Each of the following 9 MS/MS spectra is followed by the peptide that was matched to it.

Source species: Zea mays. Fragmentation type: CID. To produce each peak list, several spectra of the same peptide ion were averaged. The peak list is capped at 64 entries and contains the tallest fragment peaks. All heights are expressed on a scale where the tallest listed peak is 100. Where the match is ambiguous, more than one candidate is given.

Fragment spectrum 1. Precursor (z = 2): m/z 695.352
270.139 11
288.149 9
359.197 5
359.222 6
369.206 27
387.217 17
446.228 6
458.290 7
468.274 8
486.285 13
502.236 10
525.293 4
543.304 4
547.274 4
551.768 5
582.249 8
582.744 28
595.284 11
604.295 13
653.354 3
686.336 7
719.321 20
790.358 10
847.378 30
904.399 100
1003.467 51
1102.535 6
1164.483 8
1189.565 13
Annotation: 359.197 y3, 446.228 y4, 547.274 y5, 604.295 y6, 719.321 y7, 790.358 y8, 847.378 y9, 904.399 y10, 1003.467 y11, 502.236 y11 2+, 1102.535 y12, 551.768 y12 2+, 1189.565 y13, 595.284 y13 2+, 288.149 b3, 387.217 b4, 486.285 b5, 543.304 b6, 270.139 b3-H2O, 369.206 b4-H2O, 468.274 b5-H2O, 525.293 b6-H2O, 653.354 b8-H2O, 359.222 a4, 458.290 a5, 686.336 parent-H2O 2+
Best candidate: SISVVGGADGTSPSR
Est. probability: 99%
Other possibilities: none

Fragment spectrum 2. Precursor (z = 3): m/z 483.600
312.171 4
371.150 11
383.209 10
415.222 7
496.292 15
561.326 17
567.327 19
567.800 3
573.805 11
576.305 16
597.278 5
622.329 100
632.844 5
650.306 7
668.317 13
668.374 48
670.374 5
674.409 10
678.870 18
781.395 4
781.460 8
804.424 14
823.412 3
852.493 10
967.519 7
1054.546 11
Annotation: 312.171 y2, 383.209 y3, 496.292 y4, 567.327 y5, 668.374 y6, 781.460 y7, 852.493 y8, 967.519 y9, 1054.546 y10, 576.305 y11 2+, 632.844 y12 2+, 597.278 b6, 668.317 b7, 781.395 b8, 650.306 b7-H2O, 371.150 int(PSDA)
Best candidate: SPLPSDAITALAHR
Est. probability: 99%
Other possibilities: none

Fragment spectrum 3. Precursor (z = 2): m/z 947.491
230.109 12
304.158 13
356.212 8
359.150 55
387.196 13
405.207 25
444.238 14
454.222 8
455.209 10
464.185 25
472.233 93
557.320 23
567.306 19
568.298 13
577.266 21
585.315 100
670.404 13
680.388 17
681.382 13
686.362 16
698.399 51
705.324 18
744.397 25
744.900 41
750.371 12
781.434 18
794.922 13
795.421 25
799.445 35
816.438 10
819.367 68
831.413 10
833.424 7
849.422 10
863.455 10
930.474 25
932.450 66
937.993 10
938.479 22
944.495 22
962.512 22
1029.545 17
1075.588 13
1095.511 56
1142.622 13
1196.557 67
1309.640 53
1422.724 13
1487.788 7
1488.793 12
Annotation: 304.158 y2, 464.185 y3, 577.266 y4, 705.324 y5, 819.367 y6, 932.450 y7, 1095.511 y8, 1196.557 y9, 1309.640 y10, 1422.724 y11, 230.109 b2, 359.150 b3, 472.233 b4, 585.315 b5, 698.399 b6, 799.445 b7, 962.512 b8, 1075.588 b9, 454.222 b4-H2O, 455.209 b4-NH3, 567.306 b5-H2O, 680.388 b6-H2O, 781.434 b7-H2O, 944.495 b8-H2O, 444.238 a4, 557.320 a5, 670.404 a6, 938.479 parent-H2O 2+, 356.212 int(ELI), 681.382 b6-H2O isotope
Best candidate: TQELILTYINQLC[Carbamidomethyl]ER
Est. probability: 98%
Other possibilities: none

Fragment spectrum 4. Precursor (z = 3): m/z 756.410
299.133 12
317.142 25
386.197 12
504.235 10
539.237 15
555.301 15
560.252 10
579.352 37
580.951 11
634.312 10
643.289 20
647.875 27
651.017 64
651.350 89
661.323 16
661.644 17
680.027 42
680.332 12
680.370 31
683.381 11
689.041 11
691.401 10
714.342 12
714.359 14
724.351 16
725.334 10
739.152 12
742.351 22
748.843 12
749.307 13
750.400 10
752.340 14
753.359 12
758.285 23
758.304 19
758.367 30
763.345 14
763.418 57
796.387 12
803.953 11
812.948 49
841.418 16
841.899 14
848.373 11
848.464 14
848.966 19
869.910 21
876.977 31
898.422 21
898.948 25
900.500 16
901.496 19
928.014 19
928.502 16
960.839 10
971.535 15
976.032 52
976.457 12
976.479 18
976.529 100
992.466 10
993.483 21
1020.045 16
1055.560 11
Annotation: 579.352 y5, 900.500 y8, 971.535 y9, 647.875 y12 2+, 691.401 y13 2+, 763.418 y15 2+, 812.948 y16 2+, 848.464 y17 2+, 876.977 y18 2+, 976.032 y20 2+, 680.027 y21 3+, 317.142 b4, 643.289 b8, 742.351 b9, 803.953 y16-H2O 2+, 299.133 b4-H2O, 724.351 b9-H2O, 714.359 a9, 750.400 parent-H2O 3+, 680.370 y21 3+ isotope, 848.966 y17 2+ isotope, 976.529 y20 2+ isotope
Best candidate: SAASPTGAVSGSPILASPHPPLPR
Est. probability: 90%
Other possibilities: none

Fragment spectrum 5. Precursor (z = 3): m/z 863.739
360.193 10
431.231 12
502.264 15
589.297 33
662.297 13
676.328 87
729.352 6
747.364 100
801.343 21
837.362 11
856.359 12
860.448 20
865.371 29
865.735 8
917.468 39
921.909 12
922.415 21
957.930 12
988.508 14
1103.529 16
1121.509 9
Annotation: 360.193 y4, 431.231 y5, 502.264 y6, 589.297 y7, 676.328 y8, 747.364 y9, 860.448 y10, 917.468 y11, 988.508 y12, 1103.529 y13, 1121.509 b10, 662.297 b12 2+, 801.343 b14 2+, 865.371 b16 2+, 921.909 b17 2+, 729.352 y9-H2O, 856.359 b16-H2O 2+, 922.415 b17 2+ isotope
Best candidate: SFGLYHTDLSMAYDAGLASSAAAGGR
Est. probability: 90%
Other possibilities: none

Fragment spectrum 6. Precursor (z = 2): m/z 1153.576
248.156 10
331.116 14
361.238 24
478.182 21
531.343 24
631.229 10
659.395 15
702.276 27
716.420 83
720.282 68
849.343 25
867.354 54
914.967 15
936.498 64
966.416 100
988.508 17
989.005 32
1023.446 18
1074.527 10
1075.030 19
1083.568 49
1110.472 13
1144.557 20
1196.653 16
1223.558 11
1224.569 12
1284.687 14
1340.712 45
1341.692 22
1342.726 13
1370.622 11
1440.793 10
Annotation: 248.156 y2, 361.238 y3, 531.343 y5, 659.395 y6, 716.420 y7, 936.498 y9, 1083.568 y10, 1196.653 y11, 1340.712 y13, 914.967 y19 2+, 988.508 y20 2+, 1074.527 y22 2+, 331.116 b4, 478.182 b5, 720.282 b9, 867.354 b10, 966.416 b11, 1023.446 b12, 1110.472 b13, 1223.558 b14, 1370.622 b15, 631.229 b8-H2O, 702.276 b9-H2O, 849.343 b10-H2O, 1144.557 parent-H2O 2+, 989.005 y20 2+ isotope, 1075.030 y22 2+ isotope, 1224.569 b14 isotope
Best candidate: SAGDFGGGAFVGSIFGYGQGLITK
Est. probability: 99%
Other possibilities: none

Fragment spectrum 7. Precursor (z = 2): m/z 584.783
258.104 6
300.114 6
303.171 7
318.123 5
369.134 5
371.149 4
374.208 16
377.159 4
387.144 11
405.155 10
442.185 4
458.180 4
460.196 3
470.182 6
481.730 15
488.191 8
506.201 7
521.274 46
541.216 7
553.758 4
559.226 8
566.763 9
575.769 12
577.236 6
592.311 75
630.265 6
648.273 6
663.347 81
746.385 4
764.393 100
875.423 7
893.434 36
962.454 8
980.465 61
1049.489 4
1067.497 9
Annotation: 303.171 y3, 374.208 y4, 521.274 y5, 592.311 y6, 663.347 y7, 764.393 y8, 893.434 y9, 980.465 y10, 1067.497 y11, 405.155 b4, 506.201 b5, 577.236 b6, 648.273 b7, 746.385 y8-H2O, 875.423 y9-H2O, 962.454 y10-H2O, 481.730 y10-H2O 2+, 1049.489 y11-H2O, 258.104 b3-H2O, 387.144 b4-H2O, 488.191 b5-H2O, 559.226 b6-H2O, 630.265 b7-H2O, 377.159 a4, 575.769 parent-H2O 2+, 300.114 int(SET-H2O), 318.123 int(SET)
Best candidate: TSSETAAFAGAR
Est. probability: 99%
Other possibilities: none

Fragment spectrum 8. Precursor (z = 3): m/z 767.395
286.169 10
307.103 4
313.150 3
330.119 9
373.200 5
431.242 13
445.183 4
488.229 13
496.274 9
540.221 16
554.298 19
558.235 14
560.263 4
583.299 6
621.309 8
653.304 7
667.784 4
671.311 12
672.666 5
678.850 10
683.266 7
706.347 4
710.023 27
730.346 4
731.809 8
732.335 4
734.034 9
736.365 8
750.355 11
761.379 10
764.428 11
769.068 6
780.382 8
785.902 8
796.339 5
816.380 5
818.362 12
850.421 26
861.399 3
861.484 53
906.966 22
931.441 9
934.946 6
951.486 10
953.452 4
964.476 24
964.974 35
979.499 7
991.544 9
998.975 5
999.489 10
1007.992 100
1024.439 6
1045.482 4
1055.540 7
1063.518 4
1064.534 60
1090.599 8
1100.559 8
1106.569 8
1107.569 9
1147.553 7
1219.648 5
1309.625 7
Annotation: 621.309 y5, 750.355 y6, 991.544 y8, 496.274 y8 2+, 1106.569 y9, 1219.648 y10, 678.850 y11 2+, 736.365 y12 2+, 785.902 y13 2+, 850.421 y14 2+, 906.966 y15 2+, 964.476 y16 2+, 1007.992 y17 2+, 1064.534 y18 2+, 710.023 y18 3+, 286.169 b3, 373.200 b4, 488.229 b5, 730.346 b7, 1309.625 b12, 732.335 y6-H2O, 998.975 y17-H2O 2+, 999.489 y17-NH3 2+, 1055.540 y18-H2O 2+, 583.299 b6-H2O, 761.379 parent-H2O 3+, 445.183 int(SDIE), 964.974 y16 2+ isotope, 1107.569 y9 isotope
Best candidate: TAISDIEVDHIDLKEETMLK
Est. probability: 99%
Other possibilities: none

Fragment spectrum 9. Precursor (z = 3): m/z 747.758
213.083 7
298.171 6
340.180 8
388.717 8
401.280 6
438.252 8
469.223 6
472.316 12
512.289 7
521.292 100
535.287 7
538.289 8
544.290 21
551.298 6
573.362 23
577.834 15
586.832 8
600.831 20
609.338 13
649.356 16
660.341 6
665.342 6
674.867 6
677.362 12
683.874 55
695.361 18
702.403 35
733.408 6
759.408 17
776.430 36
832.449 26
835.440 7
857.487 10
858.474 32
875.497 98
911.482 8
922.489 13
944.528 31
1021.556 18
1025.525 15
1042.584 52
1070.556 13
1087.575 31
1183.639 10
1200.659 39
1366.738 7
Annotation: 401.280 y3, 472.316 y4, 573.362 y5, 702.403 y6, 944.528 y8, 521.292 y9 2+, 577.834 y10 2+, 1366.738 y12, 683.874 y12 2+, 733.408 y13 2+, 677.362 b7, 776.430 b8, 388.717 b8 2+, 875.497 b9, 438.252 b9 2+, 1087.575 b11, 544.290 b11 2+, 1200.659 b12, 600.831 b12 2+, 649.356 b13 2+, 512.289 y9-H2O 2+, 674.867 y12-H2O 2+, 660.341 b7-NH3, 759.408 b8-NH3, 857.487 b9-H2O, 858.474 b9-NH3, 1070.556 b11-NH3, 535.287 b11-H2O 2+, 1183.639 b12-NH3, 213.083 int(PD), 340.180 int(PLE), 469.223 int(PLEE), 665.342 int(PDLPLE)
Best candidate: QAGIHGLVVPDLPLEETALLR
Est. probability: 99%
Other possibilities: none